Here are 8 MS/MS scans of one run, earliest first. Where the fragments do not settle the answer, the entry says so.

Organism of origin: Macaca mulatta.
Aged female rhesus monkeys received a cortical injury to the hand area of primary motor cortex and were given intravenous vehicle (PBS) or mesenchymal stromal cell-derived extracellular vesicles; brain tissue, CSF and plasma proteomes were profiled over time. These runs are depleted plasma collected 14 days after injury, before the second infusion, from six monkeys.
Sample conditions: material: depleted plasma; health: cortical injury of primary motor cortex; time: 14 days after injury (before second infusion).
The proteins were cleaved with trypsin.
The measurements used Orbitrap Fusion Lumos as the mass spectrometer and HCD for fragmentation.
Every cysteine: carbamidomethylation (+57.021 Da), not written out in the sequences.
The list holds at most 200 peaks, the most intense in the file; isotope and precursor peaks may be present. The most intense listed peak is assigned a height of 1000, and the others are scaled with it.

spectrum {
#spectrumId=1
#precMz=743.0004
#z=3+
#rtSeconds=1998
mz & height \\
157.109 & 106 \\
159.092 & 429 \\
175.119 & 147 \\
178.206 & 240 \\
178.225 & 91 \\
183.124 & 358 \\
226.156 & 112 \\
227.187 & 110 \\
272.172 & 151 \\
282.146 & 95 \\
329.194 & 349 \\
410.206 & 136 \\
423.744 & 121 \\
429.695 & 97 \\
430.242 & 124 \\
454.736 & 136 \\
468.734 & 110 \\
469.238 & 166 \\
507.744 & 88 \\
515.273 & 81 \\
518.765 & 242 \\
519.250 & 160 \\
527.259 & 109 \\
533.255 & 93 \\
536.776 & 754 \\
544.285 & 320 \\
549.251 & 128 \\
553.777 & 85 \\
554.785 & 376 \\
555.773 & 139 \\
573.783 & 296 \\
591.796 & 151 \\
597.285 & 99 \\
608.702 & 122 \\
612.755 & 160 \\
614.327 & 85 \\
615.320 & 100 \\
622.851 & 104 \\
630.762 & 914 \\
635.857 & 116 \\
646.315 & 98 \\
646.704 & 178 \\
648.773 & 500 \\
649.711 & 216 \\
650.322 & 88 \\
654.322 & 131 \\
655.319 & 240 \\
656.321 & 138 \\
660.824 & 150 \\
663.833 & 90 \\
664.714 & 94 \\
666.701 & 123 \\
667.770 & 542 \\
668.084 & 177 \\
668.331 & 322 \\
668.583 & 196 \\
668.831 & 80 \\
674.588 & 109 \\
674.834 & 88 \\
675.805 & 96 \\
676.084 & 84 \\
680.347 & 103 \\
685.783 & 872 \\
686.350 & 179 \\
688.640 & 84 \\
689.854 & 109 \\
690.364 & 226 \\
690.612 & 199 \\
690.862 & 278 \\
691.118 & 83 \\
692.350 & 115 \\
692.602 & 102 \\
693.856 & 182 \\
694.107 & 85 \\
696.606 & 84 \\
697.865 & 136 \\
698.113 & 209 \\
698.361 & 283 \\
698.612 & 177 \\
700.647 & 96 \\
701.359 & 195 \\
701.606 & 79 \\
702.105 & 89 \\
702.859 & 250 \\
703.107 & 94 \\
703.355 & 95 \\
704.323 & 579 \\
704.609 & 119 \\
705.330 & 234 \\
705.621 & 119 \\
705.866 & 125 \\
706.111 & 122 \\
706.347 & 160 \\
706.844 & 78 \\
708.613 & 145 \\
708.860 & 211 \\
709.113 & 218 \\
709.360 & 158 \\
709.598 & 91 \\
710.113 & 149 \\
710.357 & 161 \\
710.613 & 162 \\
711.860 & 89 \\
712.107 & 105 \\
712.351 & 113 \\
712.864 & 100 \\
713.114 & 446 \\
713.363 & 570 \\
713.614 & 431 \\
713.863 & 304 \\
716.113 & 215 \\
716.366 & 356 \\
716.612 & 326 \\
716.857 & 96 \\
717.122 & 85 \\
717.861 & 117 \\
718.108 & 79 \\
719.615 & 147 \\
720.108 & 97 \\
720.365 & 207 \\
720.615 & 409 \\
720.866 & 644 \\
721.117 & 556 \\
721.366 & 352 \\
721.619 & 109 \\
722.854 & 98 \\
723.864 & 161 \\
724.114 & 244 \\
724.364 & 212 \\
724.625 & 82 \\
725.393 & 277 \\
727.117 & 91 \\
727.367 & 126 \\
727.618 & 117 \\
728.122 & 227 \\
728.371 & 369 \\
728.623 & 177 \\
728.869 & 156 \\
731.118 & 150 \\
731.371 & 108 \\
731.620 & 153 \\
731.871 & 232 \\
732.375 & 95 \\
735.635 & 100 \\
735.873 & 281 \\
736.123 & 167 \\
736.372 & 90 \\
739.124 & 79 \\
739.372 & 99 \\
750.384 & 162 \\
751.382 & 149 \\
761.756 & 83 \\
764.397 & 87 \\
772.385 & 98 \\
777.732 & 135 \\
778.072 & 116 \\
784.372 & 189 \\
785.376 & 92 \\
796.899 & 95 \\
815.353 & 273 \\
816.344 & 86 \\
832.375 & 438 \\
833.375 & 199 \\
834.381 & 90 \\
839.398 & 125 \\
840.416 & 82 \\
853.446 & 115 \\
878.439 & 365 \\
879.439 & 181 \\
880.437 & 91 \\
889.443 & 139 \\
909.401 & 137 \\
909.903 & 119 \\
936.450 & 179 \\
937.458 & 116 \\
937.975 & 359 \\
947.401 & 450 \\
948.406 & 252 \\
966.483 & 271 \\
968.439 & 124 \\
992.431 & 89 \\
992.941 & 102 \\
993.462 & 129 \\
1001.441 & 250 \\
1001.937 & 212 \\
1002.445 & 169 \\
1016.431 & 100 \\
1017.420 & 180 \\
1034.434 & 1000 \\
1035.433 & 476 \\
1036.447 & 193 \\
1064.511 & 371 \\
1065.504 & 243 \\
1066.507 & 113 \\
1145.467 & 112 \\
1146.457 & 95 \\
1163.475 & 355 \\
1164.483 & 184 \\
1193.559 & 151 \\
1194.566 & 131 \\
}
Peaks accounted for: y1 +R at 175.119, y2 +P at 272.172, y3 +G at 329.194, y4 +T at 430.242, y5 +N at 544.285, y6 +C at 704.323, y7 +Q at 832.375, y8 +D at 947.401, y9 +S at 1034.434, y10 +E at 1163.475, y16++ at 909.401, y18++ +P[+15.9949]A at 1001.441, b5 at 410.206, b10 at 878.439, b11 +W at 1064.511, b12 +E at 1193.559, b12++ at 597.285, y1-H2O at 157.109, y5-NH3 at 527.259, y7-NH3 at 815.353, y9-H2O at 1016.431, y10-H2O at 1145.467, y10-NH3 at 1146.457, y18-H2O++ at 992.431, int(PP[+15.9949]A) at 282.146, int(PKGDA) at 469.238, int(PKGDAW) at 655.319, imm(W) at 159.092, int(PKGDAW) M+1 at 656.321, y6 M+1 at 705.330, y7 M+1 at 833.375, y7 M+2 at 834.381, b10 M+1 at 879.439, b10 M+2 at 880.437, y16++ M+1 at 909.903, y8 M+1 at 948.406, y18-H2O++ M+1 at 992.941, y18++ M+1 at 1001.937, y18++ M+2 at 1002.445, y9 M+1 at 1035.433, y10 M+1 at 1164.483, b12 M+1 at 1194.566
Top hit: AGPP[+15.9949]APKGDAWESDQCNTGPR
ID confidence: 55%
Alternative assignments: AGP[+15.9949]PAPKGDAWESDQCNTGPR (prob. 15%)
These differ only in where the modification sits.

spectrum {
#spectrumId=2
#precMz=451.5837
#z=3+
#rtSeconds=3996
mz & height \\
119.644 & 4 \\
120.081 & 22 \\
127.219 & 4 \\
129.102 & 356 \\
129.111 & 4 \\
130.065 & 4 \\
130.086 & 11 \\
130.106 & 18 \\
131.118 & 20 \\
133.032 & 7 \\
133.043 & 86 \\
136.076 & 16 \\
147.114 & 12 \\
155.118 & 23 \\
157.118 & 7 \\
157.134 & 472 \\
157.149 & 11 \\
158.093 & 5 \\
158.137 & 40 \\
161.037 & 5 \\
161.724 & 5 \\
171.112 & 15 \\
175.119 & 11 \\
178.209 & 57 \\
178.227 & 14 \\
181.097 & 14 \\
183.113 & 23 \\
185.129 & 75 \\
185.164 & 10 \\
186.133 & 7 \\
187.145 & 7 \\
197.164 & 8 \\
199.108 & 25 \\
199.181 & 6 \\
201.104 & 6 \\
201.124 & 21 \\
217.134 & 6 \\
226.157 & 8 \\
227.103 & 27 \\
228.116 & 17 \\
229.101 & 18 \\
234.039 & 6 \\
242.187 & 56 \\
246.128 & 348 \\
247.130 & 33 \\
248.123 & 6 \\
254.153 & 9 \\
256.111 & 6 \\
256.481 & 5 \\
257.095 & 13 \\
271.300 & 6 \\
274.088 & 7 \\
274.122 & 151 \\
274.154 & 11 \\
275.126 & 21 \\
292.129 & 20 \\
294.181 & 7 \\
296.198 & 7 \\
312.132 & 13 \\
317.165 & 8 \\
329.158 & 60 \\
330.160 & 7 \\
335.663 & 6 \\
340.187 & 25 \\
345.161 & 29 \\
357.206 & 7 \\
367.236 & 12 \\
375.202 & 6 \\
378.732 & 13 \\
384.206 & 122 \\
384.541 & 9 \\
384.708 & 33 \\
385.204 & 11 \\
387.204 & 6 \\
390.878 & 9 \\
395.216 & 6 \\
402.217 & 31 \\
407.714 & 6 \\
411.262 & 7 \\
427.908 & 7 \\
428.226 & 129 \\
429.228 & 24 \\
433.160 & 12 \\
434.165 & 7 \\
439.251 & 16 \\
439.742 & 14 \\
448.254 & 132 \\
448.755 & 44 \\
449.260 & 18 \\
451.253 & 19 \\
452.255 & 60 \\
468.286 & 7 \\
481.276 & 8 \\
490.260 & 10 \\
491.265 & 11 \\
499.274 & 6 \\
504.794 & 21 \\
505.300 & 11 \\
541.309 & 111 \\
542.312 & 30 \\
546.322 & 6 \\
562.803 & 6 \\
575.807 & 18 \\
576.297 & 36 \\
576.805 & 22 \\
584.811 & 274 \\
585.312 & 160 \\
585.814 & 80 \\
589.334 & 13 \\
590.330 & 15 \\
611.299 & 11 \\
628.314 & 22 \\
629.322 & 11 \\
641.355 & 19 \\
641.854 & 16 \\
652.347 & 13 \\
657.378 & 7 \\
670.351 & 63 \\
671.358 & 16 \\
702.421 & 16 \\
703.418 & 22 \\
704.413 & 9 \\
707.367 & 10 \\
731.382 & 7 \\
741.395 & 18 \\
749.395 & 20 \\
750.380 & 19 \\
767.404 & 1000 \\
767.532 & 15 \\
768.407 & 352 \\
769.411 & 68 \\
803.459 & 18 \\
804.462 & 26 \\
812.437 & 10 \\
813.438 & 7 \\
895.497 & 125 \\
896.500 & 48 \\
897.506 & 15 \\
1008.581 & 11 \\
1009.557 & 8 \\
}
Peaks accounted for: y1 +R at 175.119, y3 +N[-17.0265]G at 329.158, y4 +V at 428.226, y5 +L at 541.309, y6 +E at 670.351, y7 +P at 767.404, y7++ at 384.206, y8 +K at 895.497, y8++ at 448.254, y9 +L at 1008.581, y9++ at 504.794, y10++ +C at 584.811, y11++ +L at 641.355, b2 +AL at 185.129, b3 +C at 345.161, b7 at 812.437, y1-NH3 at 158.093, y3-NH3 at 312.132, y6-H2O at 652.347, y7-H2O at 749.395, y7-NH3 at 750.380, y7-H2O++ at 375.202, y8-H2O++ at 439.251, y8-NH3++ at 439.742, y10-H2O++ at 575.807, y10-NH3++ at 576.297, a2 at 157.134, a3 at 317.165, int(PE-CO) at 199.108, int(KP) at 226.157, int(PE) at 227.103, int(LK) at 242.187, int(LC-CO) at 246.128, int(LC) at 274.122, int(PEL) at 340.187, int(LCL) at 387.204, int(CLK) at 402.217, imm(C(cam)) at 133.043, a2 M+1 at 158.137, b2 M+1 at 186.133, int(LC-CO) M+1 at 247.130, int(LC) M+1 at 275.126, y3 M+1 at 330.160, y7++ M+1 at 384.708, y4 M+1 at 429.228, y8++ M+1 at 448.755, y8++ M+2 at 449.260, y9++ M+1 at 505.300, y5 M+1 at 542.312, y10++ M+1 at 585.312, y10++ M+2 at 585.814, y11++ M+1 at 641.854, y6 M+1 at 671.358, y7 M+1 at 768.407, y7 M+2 at 769.411, b7 M+1 at 813.438, y8 M+1 at 896.500, y8 M+2 at 897.506
Top hit: ALCLKPELVN[-17.0265]GR
ID confidence: 35%
Alternative assignments: ALCLKPEIVN[-17.0265]GR (prob. 35%)
Mass alone cannot separate the I and L versions.

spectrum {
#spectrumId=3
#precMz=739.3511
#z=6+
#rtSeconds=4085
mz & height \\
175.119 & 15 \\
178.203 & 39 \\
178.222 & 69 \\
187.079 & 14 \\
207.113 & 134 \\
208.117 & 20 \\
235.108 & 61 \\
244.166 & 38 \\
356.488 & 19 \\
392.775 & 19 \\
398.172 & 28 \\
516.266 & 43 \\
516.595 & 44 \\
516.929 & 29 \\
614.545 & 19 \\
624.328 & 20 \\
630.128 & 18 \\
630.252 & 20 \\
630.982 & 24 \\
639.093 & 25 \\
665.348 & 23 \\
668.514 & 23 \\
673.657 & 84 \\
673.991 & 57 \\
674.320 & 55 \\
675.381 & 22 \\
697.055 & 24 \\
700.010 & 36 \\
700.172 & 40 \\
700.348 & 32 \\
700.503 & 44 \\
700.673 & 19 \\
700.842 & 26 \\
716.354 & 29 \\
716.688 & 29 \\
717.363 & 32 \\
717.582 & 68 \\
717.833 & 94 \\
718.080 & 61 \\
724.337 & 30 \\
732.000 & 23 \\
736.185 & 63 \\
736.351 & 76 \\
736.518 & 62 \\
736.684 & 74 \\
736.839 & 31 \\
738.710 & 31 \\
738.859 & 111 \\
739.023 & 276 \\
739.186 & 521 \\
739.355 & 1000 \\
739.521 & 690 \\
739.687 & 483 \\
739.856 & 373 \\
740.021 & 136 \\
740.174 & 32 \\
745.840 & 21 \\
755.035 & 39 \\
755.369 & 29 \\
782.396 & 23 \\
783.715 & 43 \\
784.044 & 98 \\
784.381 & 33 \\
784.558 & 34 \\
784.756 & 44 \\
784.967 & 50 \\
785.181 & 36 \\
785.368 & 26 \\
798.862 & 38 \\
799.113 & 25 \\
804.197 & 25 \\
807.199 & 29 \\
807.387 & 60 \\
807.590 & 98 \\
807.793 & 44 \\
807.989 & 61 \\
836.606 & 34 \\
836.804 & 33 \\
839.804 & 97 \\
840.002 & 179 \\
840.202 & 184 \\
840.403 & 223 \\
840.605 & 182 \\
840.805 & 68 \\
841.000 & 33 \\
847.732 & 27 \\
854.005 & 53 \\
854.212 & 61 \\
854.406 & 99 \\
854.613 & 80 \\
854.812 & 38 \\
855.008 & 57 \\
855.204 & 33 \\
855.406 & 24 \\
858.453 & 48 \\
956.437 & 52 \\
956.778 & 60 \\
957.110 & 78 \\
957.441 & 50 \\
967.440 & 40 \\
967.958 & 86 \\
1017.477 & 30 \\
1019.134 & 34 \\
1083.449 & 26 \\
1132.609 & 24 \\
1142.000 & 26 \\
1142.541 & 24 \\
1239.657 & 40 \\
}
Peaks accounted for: y1 +R at 175.119, y12+++ at 516.266, y16+++ at 673.657, y17+++ +K at 716.354, y19+++ +SD at 783.715, y23+++ at 956.437, b2 +YA at 235.108, b3 +Y at 398.172, b10 at 1239.657, b12++ +HG at 717.363, a2 at 207.113, precursor-NH3^6 at 736.185, precursor^6 at 739.023, a2 M+1 at 208.117, y12+++ M+1 at 516.595, y12+++ M+2 at 516.929, y16+++ M+1 at 673.991, y16+++ M+2 at 674.320, y17+++ M+1 at 716.688, precursor-NH3^6 M+1 at 736.351, precursor-NH3^6 M+2 at 736.518, precursor-NH3^6 M+3 at 736.684, precursor^6 M+1 at 739.186, precursor^6 M+2 at 739.355, precursor^6 M+3 at 739.521, y19+++ M+1 at 784.044, y19+++ M+2 at 784.381, y23+++ M+1 at 956.778, y23+++ M+2 at 957.110, y23+++ M+3 at 957.441
Top hit: YAYLLRPSQFHGEPCNFSDKEVEDCVTNRPCRTQVR selected as M+2
ID confidence: 65%
Alternative assignments: YAYLLRPSQFHGEPCN[+0.9840]FSDKEVEDCVTNRPCRTQVR selected as M+1 (prob. 15%); YAYLLRPSQFHGEPCNFSDKEVEDCVTN[+0.9840]RPCRTQVR selected as M+1 (prob. 5%)
The extra dalton could be deamidation or an isotope peak.

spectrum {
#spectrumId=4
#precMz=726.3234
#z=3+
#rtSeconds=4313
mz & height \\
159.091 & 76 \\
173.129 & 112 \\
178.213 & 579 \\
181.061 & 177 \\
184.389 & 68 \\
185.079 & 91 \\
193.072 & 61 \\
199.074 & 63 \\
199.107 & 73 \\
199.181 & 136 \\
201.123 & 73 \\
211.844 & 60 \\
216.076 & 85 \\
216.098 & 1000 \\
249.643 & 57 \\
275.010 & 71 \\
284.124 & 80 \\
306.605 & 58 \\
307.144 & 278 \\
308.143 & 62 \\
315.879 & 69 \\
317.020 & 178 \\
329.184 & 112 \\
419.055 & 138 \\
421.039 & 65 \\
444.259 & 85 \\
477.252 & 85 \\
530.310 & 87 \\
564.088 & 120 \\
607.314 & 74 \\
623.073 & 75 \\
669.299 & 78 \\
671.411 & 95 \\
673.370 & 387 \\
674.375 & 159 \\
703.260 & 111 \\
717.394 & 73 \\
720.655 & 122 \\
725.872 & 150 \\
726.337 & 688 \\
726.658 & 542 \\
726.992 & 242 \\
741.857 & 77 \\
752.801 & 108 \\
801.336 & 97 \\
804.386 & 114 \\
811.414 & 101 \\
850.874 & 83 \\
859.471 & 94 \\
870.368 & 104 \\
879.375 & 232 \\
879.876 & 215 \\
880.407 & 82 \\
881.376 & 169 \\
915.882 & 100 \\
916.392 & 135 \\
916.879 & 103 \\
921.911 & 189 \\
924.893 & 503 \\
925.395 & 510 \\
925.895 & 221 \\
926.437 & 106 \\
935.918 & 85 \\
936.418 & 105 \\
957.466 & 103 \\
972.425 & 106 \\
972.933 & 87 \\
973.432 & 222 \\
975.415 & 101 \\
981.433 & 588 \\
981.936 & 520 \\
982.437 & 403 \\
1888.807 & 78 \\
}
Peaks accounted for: y2 +CK at 307.144, y4 +GL at 477.252, y6 +PV at 673.370, y8 +SV at 859.471, y16++ at 881.376, y17++ +S at 924.893, y18++ +I at 981.433, b2 +SQ at 216.098, b3 +I at 329.184, y17-H2O++ at 915.882, y18-H2O++ at 972.425, b2-NH3 at 199.074, b9-H2O at 973.432, int(IS-CO) at 173.129, int(IS) at 201.123, y6 M+1 at 674.375, y17-H2O++ M+1 at 916.392, y17++ M+1 at 925.395, y17++ M+2 at 925.895, y18-H2O++ M+1 at 972.933, y18++ M+1 at 981.936, y18++ M+2 at 982.437
Top hit: SQISSCSLQSSDSVPVGLCK, carrying a calcium ion in place of two protons (+37.947 Da) at an undetermined site
ID confidence: 40%

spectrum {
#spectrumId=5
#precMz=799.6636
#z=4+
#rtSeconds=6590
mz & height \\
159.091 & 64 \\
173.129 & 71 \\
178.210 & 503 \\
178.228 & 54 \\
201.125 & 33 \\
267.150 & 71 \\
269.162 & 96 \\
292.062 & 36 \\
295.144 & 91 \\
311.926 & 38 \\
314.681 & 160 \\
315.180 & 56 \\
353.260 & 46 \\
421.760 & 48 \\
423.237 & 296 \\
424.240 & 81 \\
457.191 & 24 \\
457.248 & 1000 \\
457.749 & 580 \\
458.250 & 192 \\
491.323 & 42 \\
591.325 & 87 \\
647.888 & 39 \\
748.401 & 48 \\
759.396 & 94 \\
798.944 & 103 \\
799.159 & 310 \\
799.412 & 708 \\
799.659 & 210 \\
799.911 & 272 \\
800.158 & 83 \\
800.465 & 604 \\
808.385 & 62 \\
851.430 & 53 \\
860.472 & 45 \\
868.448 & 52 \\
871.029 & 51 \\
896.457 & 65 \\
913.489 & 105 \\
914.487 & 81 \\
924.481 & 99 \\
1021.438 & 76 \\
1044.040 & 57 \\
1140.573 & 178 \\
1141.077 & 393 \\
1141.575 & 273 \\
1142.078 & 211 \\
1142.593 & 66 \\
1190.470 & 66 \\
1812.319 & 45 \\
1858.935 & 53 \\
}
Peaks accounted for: nothing assigned
Top hit: not identified

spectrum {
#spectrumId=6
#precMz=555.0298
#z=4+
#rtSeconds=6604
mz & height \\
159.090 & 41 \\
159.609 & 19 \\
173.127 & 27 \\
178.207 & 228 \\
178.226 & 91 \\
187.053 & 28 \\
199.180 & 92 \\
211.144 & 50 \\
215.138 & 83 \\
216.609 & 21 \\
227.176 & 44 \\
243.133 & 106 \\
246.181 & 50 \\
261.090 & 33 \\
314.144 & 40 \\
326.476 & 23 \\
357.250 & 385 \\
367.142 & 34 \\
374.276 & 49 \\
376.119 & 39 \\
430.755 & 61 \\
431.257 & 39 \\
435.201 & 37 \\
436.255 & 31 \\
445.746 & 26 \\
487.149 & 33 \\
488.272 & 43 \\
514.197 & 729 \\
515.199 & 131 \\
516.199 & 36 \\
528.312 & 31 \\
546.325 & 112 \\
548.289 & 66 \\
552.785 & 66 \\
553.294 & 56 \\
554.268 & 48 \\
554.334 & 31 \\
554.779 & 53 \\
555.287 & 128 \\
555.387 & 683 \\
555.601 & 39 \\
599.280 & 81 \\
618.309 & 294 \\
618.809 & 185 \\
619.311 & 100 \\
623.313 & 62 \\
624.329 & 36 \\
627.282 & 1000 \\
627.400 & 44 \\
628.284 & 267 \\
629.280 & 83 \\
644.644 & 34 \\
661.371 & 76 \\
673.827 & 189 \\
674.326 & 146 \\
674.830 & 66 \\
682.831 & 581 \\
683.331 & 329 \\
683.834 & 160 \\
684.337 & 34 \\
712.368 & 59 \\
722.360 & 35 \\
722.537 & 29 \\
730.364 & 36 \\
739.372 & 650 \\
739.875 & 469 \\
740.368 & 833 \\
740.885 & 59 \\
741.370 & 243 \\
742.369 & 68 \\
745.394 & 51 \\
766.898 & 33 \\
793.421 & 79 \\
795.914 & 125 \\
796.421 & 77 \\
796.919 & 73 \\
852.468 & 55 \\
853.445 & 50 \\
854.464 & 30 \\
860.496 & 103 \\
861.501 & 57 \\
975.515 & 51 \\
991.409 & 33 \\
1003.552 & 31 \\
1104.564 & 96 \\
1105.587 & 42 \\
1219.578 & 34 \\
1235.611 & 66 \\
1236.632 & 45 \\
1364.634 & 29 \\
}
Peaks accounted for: y2 +VK at 246.181, y3 +K at 374.276, y5 +GD at 546.325, y7 +WK at 860.496, y7++ at 430.755, y8 +D at 975.515, y8++ at 488.272, y9 +E at 1104.564, y9++ at 552.785, y10 +M at 1235.611, y10++ at 618.309, y11 +E at 1364.634, y11++ at 682.831, y12++ +I at 739.372, y13++ +L at 795.914, y14++ +L at 852.468, b5 at 514.197, b6 +L at 627.282, b7 +L at 740.368, b8 +I at 853.445, y3-NH3 at 357.250, y5-H2O at 528.312, y11-H2O++ at 673.827, y12-H2O++ at 730.364, b2-H2O at 187.053, b4-H2O at 367.142, b7-H2O at 722.360, a7 at 712.368, int(LL-CO) at 199.180, int(EL-CO) at 215.138, int(LL) at 227.176, int(EL) at 243.133, int(EM) at 261.090, int(MED) at 376.119, imm(W) at 159.090, y7++ M+1 at 431.257, b5 M+1 at 515.199, b5 M+2 at 516.199, y10++ M+1 at 618.809, y10++ M+2 at 619.311, b6 M+1 at 628.284, y11-H2O++ M+1 at 674.326, y11-H2O++ M+2 at 674.830, y11++ M+1 at 683.331, y11++ M+2 at 683.834, y11++ M+3 at 684.337, y12++ M+1 at 739.875, b7 M+1 at 741.370, b7 M+2 at 742.369, y13++ M+1 at 796.421, y13++ M+2 at 796.919, y7 M+1 at 861.501
Top hit: M[+15.9949]GPT[-18.0106]ELLIEMEDWKGDKVK
ID confidence: 75%
Alternative assignments: M[+15.9949]GPTE[-18.0106]LLIEMEDWKGDKVK (prob. 5%)
These differ only in where the modification sits.

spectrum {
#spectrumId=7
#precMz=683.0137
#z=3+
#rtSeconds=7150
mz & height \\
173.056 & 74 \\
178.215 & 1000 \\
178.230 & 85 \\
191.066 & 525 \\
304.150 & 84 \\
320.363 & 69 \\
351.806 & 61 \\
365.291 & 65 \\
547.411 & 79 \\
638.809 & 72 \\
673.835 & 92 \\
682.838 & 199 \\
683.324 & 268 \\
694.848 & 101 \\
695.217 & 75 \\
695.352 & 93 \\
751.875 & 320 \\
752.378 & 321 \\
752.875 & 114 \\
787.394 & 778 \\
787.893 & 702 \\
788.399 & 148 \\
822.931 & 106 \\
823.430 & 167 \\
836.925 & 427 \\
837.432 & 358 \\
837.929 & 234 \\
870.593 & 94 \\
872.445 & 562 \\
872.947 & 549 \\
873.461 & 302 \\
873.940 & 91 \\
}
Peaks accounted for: y2 +GD at 191.066, y3 +L at 304.150, b12++ at 694.848, b13++ +N at 751.875, b14++ +A at 787.394, b15++ +V at 836.925, b16++ +A at 872.445, y2-H2O at 173.056, b12++ M+1 at 695.352, b13++ M+1 at 752.378, b13++ M+2 at 752.875, b14++ M+1 at 787.893, b14++ M+2 at 788.399, b15++ M+1 at 837.432, b15++ M+2 at 837.929, b16++ M+1 at 872.947
Top hit: SSTSPDRIFFHLNAVALGD
ID confidence: 90%

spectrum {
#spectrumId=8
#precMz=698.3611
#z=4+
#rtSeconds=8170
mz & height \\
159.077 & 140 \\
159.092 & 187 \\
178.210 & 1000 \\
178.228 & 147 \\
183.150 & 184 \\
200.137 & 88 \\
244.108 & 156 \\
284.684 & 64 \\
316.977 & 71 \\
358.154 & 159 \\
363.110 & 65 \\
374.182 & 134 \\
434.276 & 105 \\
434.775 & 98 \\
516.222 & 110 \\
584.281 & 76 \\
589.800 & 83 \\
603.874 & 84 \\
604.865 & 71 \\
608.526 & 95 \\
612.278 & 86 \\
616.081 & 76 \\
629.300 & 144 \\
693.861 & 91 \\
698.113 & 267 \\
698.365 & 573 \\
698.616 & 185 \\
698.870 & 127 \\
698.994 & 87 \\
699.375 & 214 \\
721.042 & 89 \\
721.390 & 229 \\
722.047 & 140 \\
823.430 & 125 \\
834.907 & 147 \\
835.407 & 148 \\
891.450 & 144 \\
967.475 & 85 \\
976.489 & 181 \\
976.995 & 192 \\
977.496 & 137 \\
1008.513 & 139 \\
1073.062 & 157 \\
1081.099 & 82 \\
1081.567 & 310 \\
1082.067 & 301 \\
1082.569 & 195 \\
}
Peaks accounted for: y7++ at 434.276, y10++ +LPE at 603.874, y13++ +YCD[+23.9581] at 834.907, y14++ +L at 891.450, y16++ +GL at 976.489, y18++ +PI at 1081.567, y18+++ at 721.390, b2 +SA at 159.077, b5 +GWN at 516.222, b6 +I at 629.300, y18-NH3++ at 1073.062, b6-NH3 at 612.278, precursor-H2O++++ at 693.861, precursor++++ at 698.365, int(GW) at 244.108, int(GWN) at 358.154, imm(W) at 159.092, y7++ M+1 at 434.775, precursor++++ M+1 at 698.616, precursor++++ M+2 at 698.870, y13++ M+1 at 835.407, y16++ M+1 at 976.995, y16++ M+2 at 977.496, y18++ M+1 at 1082.067, y18++ M+2 at 1082.569
Top hit: SAGWNIPIGLLYCDLPEPRKPLEK and an aluminium ion in place of three protons (+23.958 Da), position not fixed by the fragments
ID confidence: 40%